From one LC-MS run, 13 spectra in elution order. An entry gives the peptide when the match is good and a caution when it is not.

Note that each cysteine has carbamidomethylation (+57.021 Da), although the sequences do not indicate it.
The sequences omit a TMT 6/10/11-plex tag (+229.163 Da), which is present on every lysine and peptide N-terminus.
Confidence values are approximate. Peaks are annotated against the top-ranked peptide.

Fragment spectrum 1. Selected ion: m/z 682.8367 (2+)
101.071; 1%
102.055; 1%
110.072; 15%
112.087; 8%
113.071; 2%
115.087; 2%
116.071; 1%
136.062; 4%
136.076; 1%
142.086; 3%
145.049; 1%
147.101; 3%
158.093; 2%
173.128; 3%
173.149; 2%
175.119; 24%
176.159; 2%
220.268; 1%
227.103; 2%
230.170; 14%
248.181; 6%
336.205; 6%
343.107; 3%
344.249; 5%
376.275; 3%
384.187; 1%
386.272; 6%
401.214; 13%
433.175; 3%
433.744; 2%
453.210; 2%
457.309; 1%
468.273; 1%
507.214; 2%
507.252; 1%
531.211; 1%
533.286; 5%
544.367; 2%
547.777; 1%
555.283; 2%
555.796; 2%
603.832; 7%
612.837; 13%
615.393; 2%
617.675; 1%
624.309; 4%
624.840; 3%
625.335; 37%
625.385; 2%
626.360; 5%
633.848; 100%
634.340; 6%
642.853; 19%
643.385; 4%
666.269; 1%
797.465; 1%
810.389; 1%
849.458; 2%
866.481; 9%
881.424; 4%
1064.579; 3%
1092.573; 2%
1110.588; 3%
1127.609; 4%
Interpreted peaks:
- E immonium, 102.055
- R-NH3 immonium, 112.087
- y1-NH3, 158.093
- y1, 175.119
- internal PE, 227.103
- tag ion, 230.170
- y3-NH3, 384.187
- b1, 386.272
- y3, 401.214
- b6-H3PO4++, 433.744
- b2, 457.309
- a3, 615.393
- y6-H3PO4, 624.309
- b3-NH3, 626.360
- parent-H3PO4++, 633.848
- b3, 643.385
- b5, 797.465
- y7-H3PO4, 810.389
- b6-H3PO4, 866.481
- y8-H3PO4, 881.424
- b8-H3PO4, 1092.573
Candidates, best first: {"RAWPGS(ph)PER": "secure"}
Monoisotopic mass: 1363.6601 Da; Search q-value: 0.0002

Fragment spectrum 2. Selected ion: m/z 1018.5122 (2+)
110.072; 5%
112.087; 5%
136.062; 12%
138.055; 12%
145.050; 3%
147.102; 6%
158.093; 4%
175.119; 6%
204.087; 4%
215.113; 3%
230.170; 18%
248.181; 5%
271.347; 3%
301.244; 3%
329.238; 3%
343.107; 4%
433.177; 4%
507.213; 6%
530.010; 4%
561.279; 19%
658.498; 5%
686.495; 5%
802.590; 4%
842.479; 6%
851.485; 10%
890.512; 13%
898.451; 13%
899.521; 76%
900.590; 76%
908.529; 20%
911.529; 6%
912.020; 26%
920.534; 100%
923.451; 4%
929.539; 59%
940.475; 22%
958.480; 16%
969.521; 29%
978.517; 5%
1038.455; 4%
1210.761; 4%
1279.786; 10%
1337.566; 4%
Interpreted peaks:
- R-NH3 immonium, 112.087
- y1-NH3, 158.093
- y1, 175.119
- y2-NH3, 215.113
- tag ion, 230.170
- a1, 301.244
- b1, 329.238
- y5-H3PO4, 561.279
- a2, 658.498
- b2, 686.495
- b4, 900.590
- parent-H3PO4++, 969.521
- y9-H3PO4, 1038.455
- b7, 1210.761
- b8-H3PO4, 1279.786
Candidates, best first: {"VKVDGPRS(ph)PS(ph)YGR": "probable"}
Monoisotopic mass: 2035.0059 Da; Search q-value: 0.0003

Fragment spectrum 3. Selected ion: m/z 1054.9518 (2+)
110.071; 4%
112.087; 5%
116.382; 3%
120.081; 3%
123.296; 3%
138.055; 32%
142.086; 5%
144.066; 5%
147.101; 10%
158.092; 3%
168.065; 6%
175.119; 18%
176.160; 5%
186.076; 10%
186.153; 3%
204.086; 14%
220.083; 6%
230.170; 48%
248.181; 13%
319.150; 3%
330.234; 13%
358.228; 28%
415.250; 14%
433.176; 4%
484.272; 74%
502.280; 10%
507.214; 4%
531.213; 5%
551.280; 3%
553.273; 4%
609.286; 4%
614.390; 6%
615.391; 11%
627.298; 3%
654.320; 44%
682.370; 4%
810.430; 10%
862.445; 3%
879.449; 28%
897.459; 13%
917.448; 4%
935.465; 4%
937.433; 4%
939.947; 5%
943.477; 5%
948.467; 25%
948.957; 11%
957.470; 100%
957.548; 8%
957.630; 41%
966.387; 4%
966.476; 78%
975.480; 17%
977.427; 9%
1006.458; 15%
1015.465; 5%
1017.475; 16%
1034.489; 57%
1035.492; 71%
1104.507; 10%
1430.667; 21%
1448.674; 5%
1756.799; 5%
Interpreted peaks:
- R-NH3 immonium, 112.087
- F immonium, 120.081
- y1-NH3, 158.092
- y1, 175.119
- tag ion, 230.170
- a1, 330.234
- b1, 358.228
- b2, 415.250
- b3-H3PO4, 484.272
- y5, 553.273
- y6, 654.320
- b5-H3PO4, 682.370
- b6-H3PO4, 810.430
- y9, 937.433
- b7-H3PO4, 977.427
- y10, 1034.489
- y10 isotope, 1035.492
Candidates, best first: {"QGS(ph)PTQS(ph)PPADTSFGSR": "favoured", "QGSPT(ph)QS(ph)PPADTSFGSR": "outside chance"}

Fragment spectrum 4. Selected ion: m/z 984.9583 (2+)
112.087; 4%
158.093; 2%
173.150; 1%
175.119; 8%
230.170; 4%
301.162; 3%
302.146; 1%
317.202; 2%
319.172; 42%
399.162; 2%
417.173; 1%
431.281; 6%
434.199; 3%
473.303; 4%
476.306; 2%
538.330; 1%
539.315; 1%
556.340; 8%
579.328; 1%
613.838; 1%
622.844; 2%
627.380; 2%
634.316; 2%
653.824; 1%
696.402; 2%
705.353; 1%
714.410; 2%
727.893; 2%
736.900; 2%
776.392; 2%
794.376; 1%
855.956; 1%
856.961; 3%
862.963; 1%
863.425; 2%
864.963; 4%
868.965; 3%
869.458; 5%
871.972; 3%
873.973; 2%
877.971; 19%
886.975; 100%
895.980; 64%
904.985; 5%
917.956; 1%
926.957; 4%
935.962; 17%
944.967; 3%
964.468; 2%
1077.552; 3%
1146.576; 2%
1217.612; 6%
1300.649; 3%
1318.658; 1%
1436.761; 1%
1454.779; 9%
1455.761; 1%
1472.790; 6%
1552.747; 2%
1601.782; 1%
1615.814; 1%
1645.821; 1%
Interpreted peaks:
- R-NH3 immonium, 112.087
- y1-NH3, 158.093
- y1, 175.119
- tag ion, 230.170
- y3-H2O, 301.162
- y3-NH3, 302.146
- b1, 317.202
- y3, 319.172
- y4-NH3, 417.173
- y4, 434.199
- b2, 473.303
- b3-H3PO4, 556.340
- b4-H3PO4, 627.380
- y6, 634.316
- y7, 705.353
- y8, 776.392
- b5-H3PO4, 794.376
- y9, 863.425
- parent-H3PO4++, 935.962
- y10, 964.468
- y11, 1077.552
- y12-H3PO4, 1146.576
- y13-H3PO4, 1217.612
- b13-H3PO4, 1552.747
Candidates, best first: {"SRT(ph)AS(ph)LTSAASIDGSR": "favoured", "S(ph)RTAS(ph)LTSAASIDGSR": "outside chance"}

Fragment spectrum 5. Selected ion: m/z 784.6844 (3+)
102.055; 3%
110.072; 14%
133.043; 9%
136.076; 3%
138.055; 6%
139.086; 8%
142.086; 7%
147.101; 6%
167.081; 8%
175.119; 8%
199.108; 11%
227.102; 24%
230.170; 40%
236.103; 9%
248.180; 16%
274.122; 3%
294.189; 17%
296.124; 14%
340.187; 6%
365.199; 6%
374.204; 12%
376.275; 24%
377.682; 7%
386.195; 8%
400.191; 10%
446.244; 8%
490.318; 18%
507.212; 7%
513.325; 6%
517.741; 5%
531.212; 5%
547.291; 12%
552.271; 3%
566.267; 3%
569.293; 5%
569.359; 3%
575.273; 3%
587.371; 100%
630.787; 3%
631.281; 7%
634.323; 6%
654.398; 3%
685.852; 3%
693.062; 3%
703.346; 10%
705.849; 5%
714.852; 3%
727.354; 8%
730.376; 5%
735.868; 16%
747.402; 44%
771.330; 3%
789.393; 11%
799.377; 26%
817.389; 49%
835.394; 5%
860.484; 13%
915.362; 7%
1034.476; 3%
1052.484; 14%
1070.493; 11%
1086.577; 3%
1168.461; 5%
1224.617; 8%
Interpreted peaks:
- E immonium, 102.055
- C(cam) immonium, 133.043
- internal PE-CO, 199.108
- internal PE, 227.102
- tag ion, 230.170
- internal IC, 274.122
- y3++, 294.189
- internal PEI, 340.187
- y4++, 374.204
- y1, 376.275
- b2, 446.244
- y2, 490.318
- b3, 547.291
- y3-H2O, 569.359
- y3, 587.371
- b4, 634.323
- b5-H3PO4, 703.346
- y4-NH3, 730.376
- y4, 747.402
- b6-H3PO4, 817.389
- y5, 860.484
- b6, 915.362
- y7, 1086.577
- b9-H3PO4, 1168.461
Candidates, best first: {"SETSS(ph)NPSS(ph)PEICPNK": "favoured", "SETSS(ph)NPS(ph)SPEICPNK": "outside chance", "SETSSNPS(ph)S(ph)PEICPNK": "outside chance"}

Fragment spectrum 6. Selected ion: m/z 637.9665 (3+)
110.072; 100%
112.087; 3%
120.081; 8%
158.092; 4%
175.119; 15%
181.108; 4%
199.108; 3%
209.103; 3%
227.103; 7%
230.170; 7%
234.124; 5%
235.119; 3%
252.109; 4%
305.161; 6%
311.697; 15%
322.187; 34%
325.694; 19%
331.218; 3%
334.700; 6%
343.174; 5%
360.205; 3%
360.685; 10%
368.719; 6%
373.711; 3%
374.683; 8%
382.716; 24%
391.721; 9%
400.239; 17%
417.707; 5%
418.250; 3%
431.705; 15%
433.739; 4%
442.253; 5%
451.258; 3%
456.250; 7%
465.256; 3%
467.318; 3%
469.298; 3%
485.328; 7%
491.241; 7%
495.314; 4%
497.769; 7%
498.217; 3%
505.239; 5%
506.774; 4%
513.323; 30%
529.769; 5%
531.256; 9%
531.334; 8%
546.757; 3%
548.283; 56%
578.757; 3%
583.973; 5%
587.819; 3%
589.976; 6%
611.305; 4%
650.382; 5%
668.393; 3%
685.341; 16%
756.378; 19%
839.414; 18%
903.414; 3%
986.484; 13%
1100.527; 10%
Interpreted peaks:
- H immonium, 110.072
- R-NH3 immonium, 112.087
- F immonium, 120.081
- y1-NH3, 158.092
- y1, 175.119
- internal AH-CO, 181.108
- internal PE-CO, 199.108
- internal AH, 209.103
- internal PE, 227.103
- tag ion, 230.170
- internal HP, 235.119
- internal HN, 252.109
- y2-NH3, 305.161
- y2, 322.187
- b4-H3PO4++, 325.694
- b1, 331.218
- y5++, 343.174
- b4++, 374.683
- b5-H3PO4++, 382.716
- b2-H3PO4, 400.239
- b5++, 431.705
- b6-H3PO4++, 456.250
- b2, 498.217
- b6++, 505.239
- b3-H3PO4, 513.323
- b7-H3PO4++, 529.769
- y4-NH3, 531.256
- y4, 548.283
- b7++, 578.757
- b3, 611.305
- b4-H3PO4, 650.382
- y5, 685.341
- y6, 756.378
- y7-CH4SO, 839.414
- y7, 903.414
- y8-CH4SO, 986.484
- y9-CH4SO, 1100.527
Candidates, best first: {"TS(ph)IHNFM(ox)AHPEFR": "probable", "T(ph)SIHNFM(ox)AHPEFR": "outside chance"}
Monoisotopic mass: 1910.8702 Da; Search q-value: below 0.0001

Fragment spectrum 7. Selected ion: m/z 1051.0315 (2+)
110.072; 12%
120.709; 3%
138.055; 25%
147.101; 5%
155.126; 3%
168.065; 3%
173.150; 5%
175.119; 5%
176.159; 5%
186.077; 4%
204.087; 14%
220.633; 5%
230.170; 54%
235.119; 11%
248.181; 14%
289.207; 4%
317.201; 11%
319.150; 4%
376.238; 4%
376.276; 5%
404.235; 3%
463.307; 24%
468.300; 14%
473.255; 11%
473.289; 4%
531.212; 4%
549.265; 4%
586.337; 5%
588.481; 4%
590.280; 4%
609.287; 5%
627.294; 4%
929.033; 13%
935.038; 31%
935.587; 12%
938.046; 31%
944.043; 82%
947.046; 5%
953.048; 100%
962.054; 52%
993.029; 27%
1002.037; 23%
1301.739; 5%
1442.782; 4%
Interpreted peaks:
- tag ion, 230.170
- a1, 289.207
- b1, 317.201
- a2, 376.238
- y1, 376.276
- b2, 404.235
- y2, 463.307
- b3-H3PO4, 473.255
- b4-H3PO4, 586.337
- y4, 935.587
- parent-H3PO4++, 1002.037
Candidates, best first: {"SSS(ph)IS(ph)SIDKDSK": "uncertain", "SSS(ph)ISS(ph)IDKDSK": "uncertain", "SSSIS(ph)S(ph)IDKDSK": "outside chance"}

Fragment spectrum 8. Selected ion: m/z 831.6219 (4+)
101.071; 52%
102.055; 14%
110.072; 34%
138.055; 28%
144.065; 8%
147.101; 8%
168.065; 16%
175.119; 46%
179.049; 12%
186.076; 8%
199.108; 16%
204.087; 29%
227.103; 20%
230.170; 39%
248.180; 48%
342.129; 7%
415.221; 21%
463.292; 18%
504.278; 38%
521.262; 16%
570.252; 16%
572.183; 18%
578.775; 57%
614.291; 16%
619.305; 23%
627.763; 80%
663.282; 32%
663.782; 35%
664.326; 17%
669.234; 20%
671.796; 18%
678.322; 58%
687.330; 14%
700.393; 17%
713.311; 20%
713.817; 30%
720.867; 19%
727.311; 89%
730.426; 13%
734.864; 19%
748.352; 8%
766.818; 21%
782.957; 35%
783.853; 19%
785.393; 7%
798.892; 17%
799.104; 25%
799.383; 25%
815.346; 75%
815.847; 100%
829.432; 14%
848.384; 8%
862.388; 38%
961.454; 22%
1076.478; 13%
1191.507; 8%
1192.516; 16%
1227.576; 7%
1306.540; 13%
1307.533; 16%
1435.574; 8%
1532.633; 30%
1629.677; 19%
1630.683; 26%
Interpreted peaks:
- Q immonium, 101.071
- E immonium, 102.055
- y1, 175.119
- internal EP-CO, 199.108
- internal EP, 227.103
- tag ion, 230.170
- internal EPD, 342.129
- b6-H3PO4++, 415.221
- y4, 504.278
- b8-H3PO4++, 521.262
- b8++, 570.252
- internal PEDDD, 572.183
- b9-H3PO4++, 578.775
- b10-H3PO4++, 614.291
- y5, 619.305
- b9++, 627.763
- b10++, 663.282
- b10++ isotope, 663.782
- internal PPEDDD, 669.234
- b11-H3PO4++, 678.322
- b5-H3PO4, 700.393
- b11++, 727.311
- b12-H3PO4++, 734.864
- y6, 748.352
- y13++, 766.818
- b12++, 783.853
- b13-H3PO4++, 798.892
- y14++, 815.346
- y14++ isotope, 815.847
- b6-H3PO4, 829.432
- y7, 862.388
- y8, 961.454
- y9, 1076.478
- y10, 1191.507
- b10-H3PO4, 1227.576
- y11, 1306.540
- b10-H2O, 1307.533
- y12, 1435.574
- y13, 1532.633
- y14, 1629.677
- y14 isotope, 1630.683
Candidates, best first: {"T(ph)SRGSEPDDAQLQPPEDDDVNEDTVER": "uncertain", "TSRGS(ph)EPDDAQLQPPEDDDVNEDTVER": "outside chance", "TS(ph)RGSEPDDAQLQPPEDDDVNEDTVER": "outside chance"}

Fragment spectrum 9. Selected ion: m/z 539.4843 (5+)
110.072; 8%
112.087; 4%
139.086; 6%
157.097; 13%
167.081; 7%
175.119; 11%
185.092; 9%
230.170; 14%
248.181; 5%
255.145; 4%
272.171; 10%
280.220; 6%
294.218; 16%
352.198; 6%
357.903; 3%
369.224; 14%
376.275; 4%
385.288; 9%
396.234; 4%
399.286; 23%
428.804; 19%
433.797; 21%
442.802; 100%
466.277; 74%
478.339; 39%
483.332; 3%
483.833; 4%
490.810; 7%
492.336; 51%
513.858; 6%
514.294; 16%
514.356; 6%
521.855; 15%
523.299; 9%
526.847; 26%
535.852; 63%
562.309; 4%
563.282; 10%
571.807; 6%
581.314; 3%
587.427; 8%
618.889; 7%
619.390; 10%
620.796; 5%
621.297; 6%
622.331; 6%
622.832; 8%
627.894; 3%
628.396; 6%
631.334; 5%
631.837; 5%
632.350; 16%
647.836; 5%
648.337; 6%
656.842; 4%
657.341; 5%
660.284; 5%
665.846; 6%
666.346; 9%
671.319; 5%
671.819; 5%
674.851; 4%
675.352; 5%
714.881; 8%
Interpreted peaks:
- R-NH3 immonium, 112.087
- internal SP-CO, 157.097
- internal SP-H2O, 167.081
- y1, 175.119
- internal SP, 185.092
- tag ion, 230.170
- y2-NH3, 255.145
- y2, 272.171
- b1++, 294.218
- y3-NH3, 352.198
- y3, 369.224
- b3++, 399.286
- b4-H2O++, 433.797
- b4++, 442.802
- y4, 466.277
- b5-H2O++, 483.332
- b5-H2O++ isotope, 483.833
- b5++, 492.336
- b6-H2O++, 526.847
- b6++, 535.852
- y10-H3PO4++, 563.282
- b1, 587.427
- b8-H2O++, 618.889
- b8-H2O++ isotope, 619.390
- y11-H3PO4++, 620.796
- y11-H3PO4++ isotope, 621.297
- b8++, 627.894
- y6-H3PO4, 632.350
- y12-H3PO4++, 671.319
- y12-H3PO4++ isotope, 671.819
Candidates, best first: {"KPLSVSPSTDGLRS(ph)PS(ph)PPPR": "uncertain", "KPLSVS(ph)PSTDGLRSPS(ph)PPPR": "outside chance", "KPLS(ph)VSPSTDGLRSPS(ph)PPPR": "outside chance"}

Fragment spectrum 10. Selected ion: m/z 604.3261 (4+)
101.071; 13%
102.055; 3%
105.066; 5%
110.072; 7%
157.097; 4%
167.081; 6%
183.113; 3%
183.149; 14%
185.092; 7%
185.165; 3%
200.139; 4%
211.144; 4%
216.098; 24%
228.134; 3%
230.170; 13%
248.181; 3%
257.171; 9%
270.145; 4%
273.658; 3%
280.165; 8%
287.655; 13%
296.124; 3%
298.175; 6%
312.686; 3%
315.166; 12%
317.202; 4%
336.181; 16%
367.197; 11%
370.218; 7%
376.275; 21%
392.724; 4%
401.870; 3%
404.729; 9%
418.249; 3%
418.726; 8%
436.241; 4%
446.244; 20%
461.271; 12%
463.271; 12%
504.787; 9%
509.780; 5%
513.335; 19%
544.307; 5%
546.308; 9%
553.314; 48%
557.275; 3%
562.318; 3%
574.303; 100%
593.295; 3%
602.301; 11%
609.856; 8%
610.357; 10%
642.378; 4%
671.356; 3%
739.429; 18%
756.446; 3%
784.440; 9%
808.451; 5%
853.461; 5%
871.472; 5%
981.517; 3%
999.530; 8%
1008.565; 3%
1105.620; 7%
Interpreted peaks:
- Q immonium, 101.071
- E immonium, 102.055
- H immonium, 110.072
- internal PS-CO, 157.097
- internal PS-H2O, 167.081
- internal PL-CO, 183.149
- internal PS, 185.092
- internal QV-CO, 200.139
- internal PL, 211.144
- internal SQ, 216.098
- internal QV, 228.134
- tag ion, 230.170
- y2++, 257.171
- internal PLS-H2O, 280.165
- internal PLS, 298.175
- y3-H2O++, 312.686
- internal SQV, 315.166
- b1, 317.202
- y4++, 370.218
- y1, 376.275
- y8+++, 401.870
- y5-H3PO4++, 404.729
- a2, 418.249
- b2, 446.244
- y6-H3PO4++, 461.271
- y7-H3PO4++, 504.787
- y2, 513.335
- a3, 546.308
- y8-H3PO4++, 553.314
- b3-NH3, 557.275
- b3, 574.303
- y8-H2O++, 593.295
- y8++, 602.301
- y9-H3PO4++, 609.856
- y9-H3PO4++ isotope, 610.357
- y3, 642.378
- b4, 671.356
- y4, 739.429
- a5, 756.446
- b5, 784.440
- y5-H3PO4, 808.451
- b6-H2O, 853.461
- b6, 871.472
- b7-H2O, 981.517
- b7, 999.530
- y7-H3PO4, 1008.565
- y8-H3PO4, 1105.620
Candidates, best first: {"SEQPLSQVLPSLS(ph)PEHK": "secure"}
Monoisotopic mass: 2413.2660 Da; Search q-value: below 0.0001

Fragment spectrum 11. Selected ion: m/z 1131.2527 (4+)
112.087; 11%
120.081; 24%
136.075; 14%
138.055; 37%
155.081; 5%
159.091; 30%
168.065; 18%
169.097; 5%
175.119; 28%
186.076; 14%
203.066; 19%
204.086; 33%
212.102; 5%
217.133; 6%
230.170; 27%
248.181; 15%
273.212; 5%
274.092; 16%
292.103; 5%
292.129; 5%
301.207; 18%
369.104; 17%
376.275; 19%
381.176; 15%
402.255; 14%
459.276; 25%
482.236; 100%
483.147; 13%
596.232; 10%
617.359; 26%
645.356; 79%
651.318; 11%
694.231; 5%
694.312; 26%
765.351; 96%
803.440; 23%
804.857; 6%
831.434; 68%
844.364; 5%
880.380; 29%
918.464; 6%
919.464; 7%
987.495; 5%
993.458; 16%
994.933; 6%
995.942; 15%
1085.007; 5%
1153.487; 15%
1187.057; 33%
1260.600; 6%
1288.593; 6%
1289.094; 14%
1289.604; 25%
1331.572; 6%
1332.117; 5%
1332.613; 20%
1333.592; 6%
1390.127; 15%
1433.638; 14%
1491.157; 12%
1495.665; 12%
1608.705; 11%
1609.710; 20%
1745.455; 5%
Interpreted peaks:
- R-NH3 immonium, 112.087
- F immonium, 120.081
- Y immonium, 136.075
- internal PG, 155.081
- W immonium, 159.091
- internal AP, 169.097
- y1, 175.119
- internal DS, 203.066
- internal PGG, 212.102
- tag ion, 230.170
- a1, 273.212
- internal SGF, 292.129
- b1, 301.207
- internal PPGE, 381.176
- b2, 402.255
- b3, 459.276
- y4, 482.236
- a4, 617.359
- b4, 645.356
- y6, 694.312
- y7, 765.351
- a5, 803.440
- y15++, 804.857
- b5, 831.434
- y8, 880.380
- b6, 918.464
- b6 isotope, 919.464
- b7-H3PO4, 987.495
- y9, 993.458
- y19++, 994.933
- y10, 1153.487
- y25++, 1288.593
- y25++ isotope, 1289.094
- y25++ 2nd isotope, 1289.604
- b10-H3PO4, 1331.572
- y26++, 1332.117
- y15, 1608.705
- y15 isotope, 1609.710
Candidates, best first: {"ATGWWSS(ph)DDNLDSDSGFLGGRPPGEPGGPFCLDAPDGSYR": "favoured", "ATGWWSSDDNLDS(ph)DSGFLGGRPPGEPGGPFCLDAPDGSYR": "outside chance"}

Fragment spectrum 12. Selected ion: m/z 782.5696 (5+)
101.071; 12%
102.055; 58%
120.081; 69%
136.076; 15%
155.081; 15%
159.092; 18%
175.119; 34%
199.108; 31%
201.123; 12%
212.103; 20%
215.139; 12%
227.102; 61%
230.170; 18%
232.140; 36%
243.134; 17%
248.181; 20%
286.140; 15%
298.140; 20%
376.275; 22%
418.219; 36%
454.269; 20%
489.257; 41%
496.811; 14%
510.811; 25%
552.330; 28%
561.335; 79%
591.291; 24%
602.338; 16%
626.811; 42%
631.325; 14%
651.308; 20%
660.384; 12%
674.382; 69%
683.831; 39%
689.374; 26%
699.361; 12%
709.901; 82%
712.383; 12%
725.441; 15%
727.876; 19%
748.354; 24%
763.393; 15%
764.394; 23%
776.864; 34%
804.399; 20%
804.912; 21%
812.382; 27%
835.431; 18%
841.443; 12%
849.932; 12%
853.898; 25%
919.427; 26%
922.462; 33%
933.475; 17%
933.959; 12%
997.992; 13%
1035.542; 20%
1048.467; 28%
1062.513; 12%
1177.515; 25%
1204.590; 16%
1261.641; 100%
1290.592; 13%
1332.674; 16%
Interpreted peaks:
- E immonium, 102.055
- F immonium, 120.081
- W immonium, 159.092
- y1, 175.119
- internal TP, 199.108
- internal SL, 201.123
- internal IT, 215.139
- internal PE, 227.102
- tag ion, 230.170
- y2, 232.140
- internal EL, 243.134
- internal LGD, 286.140
- internal PEA, 298.140
- y3, 418.219
- b6++, 454.269
- y4, 489.257
- b7++, 510.811
- b8-H2O++, 552.330
- b8++, 561.335
- y5, 602.338
- b10++, 674.382
- y6, 689.374
- b11++, 709.901
- y7, 804.399
- y8, 919.427
- y9, 1048.467
- y10, 1177.515
- b20-H3PO4++, 1204.590
- y11, 1290.592
Candidates, best first: {"RPHSLSITPEAFDS(ph)DEELGDILEEDDSLAWGR": "secure"}
Monoisotopic mass: 3907.7992 Da; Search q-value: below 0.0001

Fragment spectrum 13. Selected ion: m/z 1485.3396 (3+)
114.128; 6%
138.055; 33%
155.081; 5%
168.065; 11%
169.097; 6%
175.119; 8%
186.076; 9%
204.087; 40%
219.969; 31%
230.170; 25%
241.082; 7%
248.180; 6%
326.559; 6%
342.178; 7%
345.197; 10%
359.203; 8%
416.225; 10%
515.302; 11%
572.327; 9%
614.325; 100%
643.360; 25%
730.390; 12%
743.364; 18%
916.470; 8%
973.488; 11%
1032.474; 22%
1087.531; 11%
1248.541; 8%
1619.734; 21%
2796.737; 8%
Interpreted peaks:
- internal GP, 155.081
- internal PA, 169.097
- y1, 175.119
- tag ion, 230.170
- y3-NH3, 342.178
- b1, 345.197
- y3, 359.203
- y4, 416.225
- b3, 515.302
- b4, 572.327
- y6, 614.325
- b5, 643.360
- b6, 730.390
- y7, 743.364
- b7, 916.470
- b8, 973.488
- y10, 1032.474
- b9, 1087.531
- y12, 1248.541
Candidates, best first: {"DVAGASWGNVS(ph)GEEEEEEDGPAVLVEQLTDSAMEPTGPSR": "favoured", "DVAGASWGNVSGEEEEEEDGPAVLVEQLT(ph)DSAMEPTGPSR": "outside chance"}

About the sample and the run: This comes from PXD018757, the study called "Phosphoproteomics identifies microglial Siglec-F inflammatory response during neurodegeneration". The sample was taken from Mus musculus. Recorded for this sample: method: TMT labelled, phosphopeptide enrichment, LC-MS/MS. Proteins were digested with trypsin. Fragmentation: HCD.